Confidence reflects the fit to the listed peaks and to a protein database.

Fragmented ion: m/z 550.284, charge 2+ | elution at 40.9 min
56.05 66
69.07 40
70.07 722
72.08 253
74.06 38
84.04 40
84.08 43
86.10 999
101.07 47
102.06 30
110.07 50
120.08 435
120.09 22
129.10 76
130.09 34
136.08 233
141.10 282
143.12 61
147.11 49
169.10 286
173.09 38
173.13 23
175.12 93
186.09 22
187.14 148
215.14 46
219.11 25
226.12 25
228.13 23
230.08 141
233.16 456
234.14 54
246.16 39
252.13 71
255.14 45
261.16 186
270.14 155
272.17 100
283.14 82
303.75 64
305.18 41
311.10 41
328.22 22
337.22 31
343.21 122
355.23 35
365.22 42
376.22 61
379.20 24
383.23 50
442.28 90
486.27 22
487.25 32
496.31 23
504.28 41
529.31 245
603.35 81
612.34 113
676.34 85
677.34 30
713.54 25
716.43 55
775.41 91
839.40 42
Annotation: y1+ at 175.12, y2+ at 272.17, y3+ at 343.21, y4+ at 442.28, y5+ at 529.31, y6+ at 676.34, y7+ at 839.40, b2+ at 261.16, y2-NH3+ at 255.14, y6-CH4SO+ at 612.34, y7-CH4SO+ at 775.41, a2+ at 233.16, int. AP-CO at 141.10, int. AP at 169.10, int. YM(ox) at 311.10, Imm-P at 70.07, Imm-V at 72.08, Imm-L/I at 86.10, Imm-F at 120.08, Imm-Y at 136.08
Proposed peptides:
* IFYM(ox)SVAPR (prob. 0.99)
Molecular formula: C51H78N12O13S
Intensity explained: 69%
Bonds covered: 7 of 8
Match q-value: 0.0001
Source protein: Glucose-6-phosphate 1-dehydrogenase (zwf, A0ABN9YYD4)
Location: 113-121
Protein's organism: Fructobacillus tropaeoli
Precursor neutral mass: 1098.553 Da
Residues whose order the peaks leave open: I1-F2

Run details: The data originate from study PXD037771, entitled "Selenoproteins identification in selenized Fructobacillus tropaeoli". This sample is of Fructobacillus tropaeoli origin. The sample: strain: CRL 2034; material: cell-free extract; medium: MRSf; time: 24 h growth; extract: size-exclusion chromatography selenium peak fraction, trypsin digest. The digesting enzyme was trypsin. Instrument: Q Exactive HF, HCD.